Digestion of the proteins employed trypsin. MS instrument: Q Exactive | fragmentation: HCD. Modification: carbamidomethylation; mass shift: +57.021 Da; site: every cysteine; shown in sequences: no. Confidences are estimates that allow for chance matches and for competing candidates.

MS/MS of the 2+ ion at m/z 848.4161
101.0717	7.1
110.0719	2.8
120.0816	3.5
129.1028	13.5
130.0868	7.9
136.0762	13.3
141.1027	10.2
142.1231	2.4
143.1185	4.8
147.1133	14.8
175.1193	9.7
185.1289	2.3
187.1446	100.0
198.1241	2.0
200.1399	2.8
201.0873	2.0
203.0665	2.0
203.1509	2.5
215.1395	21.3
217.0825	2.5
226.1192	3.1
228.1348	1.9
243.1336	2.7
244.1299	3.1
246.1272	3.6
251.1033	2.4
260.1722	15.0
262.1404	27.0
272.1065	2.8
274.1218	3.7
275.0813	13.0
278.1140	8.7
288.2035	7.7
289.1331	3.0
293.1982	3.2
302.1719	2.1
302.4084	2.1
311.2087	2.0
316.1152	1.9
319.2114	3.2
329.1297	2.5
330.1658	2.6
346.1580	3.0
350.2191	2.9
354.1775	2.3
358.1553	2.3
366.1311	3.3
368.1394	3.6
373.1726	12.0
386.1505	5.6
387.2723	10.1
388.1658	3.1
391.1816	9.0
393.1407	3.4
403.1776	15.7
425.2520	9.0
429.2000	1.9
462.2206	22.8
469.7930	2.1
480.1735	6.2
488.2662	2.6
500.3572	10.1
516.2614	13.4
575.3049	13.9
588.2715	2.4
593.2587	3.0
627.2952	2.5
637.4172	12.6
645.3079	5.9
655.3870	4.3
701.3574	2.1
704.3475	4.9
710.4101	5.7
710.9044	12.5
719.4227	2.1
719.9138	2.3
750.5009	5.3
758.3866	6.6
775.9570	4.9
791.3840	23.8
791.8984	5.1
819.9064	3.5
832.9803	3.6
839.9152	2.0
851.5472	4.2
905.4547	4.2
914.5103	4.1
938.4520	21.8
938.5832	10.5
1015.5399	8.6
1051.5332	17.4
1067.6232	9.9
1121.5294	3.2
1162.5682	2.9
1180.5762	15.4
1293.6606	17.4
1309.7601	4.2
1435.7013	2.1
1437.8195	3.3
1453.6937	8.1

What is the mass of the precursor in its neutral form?
Neutral mass = 2 × (m/z − 1.00728) = 1694.818 Da.

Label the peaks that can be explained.
147.1133 [y1 +K]; 262.1404 [y2 +D]; 391.1816 [y3 +E]; 462.2206 [y4 +A]; 575.3049 [y5 +L]; 704.3475 [y6 +E]; 791.3840 [y7 +S]; 938.4520 [y8 +F]; 1051.5332 [y9 +L]; 1180.5762 [y10 +E]; 1293.6606 [y11 +L]; 1453.6937 [y12 +C]; 403.1776 [b2 +K[GG]C]; 516.2614 [b3 +L]; 645.3079 [b4 +E]; 758.3866 [b5 +L]; 905.4547 [b6 +F]; 1121.5294 [b8 +SE]; 129.1028 [y1-H2O]; 130.0868 [y1-NH3]; 244.1299 [y2-H2O]; 373.1726 [y3-H2O]; 1162.5682 [y10-H2O]; 386.1505 [b2-NH3]; 627.2952 [b4-H2O]; 488.2662 [a3]; 316.1152 [int(AED)]; 330.1658 [int(SEL)]; 429.2000 [int(LAED)]; 120.0816 [Imm-F]

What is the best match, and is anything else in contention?
K[GG]CLELFSELAEDK
Chance of being right: 99%